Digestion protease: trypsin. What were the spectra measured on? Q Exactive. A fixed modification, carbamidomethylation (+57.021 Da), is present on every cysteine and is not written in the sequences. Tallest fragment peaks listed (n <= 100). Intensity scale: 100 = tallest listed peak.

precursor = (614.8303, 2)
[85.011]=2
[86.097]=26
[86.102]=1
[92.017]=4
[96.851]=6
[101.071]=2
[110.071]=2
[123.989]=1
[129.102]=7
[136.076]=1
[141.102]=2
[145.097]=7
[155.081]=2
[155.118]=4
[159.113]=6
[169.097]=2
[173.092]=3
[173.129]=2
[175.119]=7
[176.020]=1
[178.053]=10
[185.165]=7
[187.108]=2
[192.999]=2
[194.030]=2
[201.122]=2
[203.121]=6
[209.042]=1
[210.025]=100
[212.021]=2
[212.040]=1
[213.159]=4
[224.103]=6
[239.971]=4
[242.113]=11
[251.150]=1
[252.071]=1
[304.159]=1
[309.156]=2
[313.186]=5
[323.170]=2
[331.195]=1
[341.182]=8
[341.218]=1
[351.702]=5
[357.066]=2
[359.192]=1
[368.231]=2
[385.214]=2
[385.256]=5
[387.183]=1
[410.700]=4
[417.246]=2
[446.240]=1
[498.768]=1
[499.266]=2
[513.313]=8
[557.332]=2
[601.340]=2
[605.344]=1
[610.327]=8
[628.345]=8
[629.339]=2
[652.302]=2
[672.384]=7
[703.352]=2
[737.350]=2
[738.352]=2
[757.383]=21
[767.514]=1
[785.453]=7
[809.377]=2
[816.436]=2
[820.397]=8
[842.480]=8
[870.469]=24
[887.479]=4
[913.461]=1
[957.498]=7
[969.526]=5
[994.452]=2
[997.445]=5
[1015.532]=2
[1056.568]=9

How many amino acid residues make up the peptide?
The peptide is 11 residues long.

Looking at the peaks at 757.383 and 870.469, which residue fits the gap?
The residue mass of leucine or isoleucine (L/I) is 113.084, which matches the gap of 113.086.

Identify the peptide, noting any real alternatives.
ATSVIEDQPLR [near certain, 99%]

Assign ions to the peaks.
immonium L/I = 86.10, y7 = 870.47, y6 = 757.38, b3-H2O = 242.11, y9 = 1056.57, y5 = 628.35, y4 = 513.31, b4-H2O = 341.18, y5-H2O = 610.33, y1 = 175.12, a2 = 145.10, y3 = 385.26, y8 = 969.53, b2 = 173.09, immonium Q = 101.07, b2-H2O = 155.08, y3-NH3 = 368.23, b4 = 359.19, a4 = 331.20

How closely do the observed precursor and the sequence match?
Referenced to the computed m/z of 614.8302, the error is +0.1 ppm.

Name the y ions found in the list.
y1, y3, y4, y5, y6, y7, y8 and y9.

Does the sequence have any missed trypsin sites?
No missed cleavages.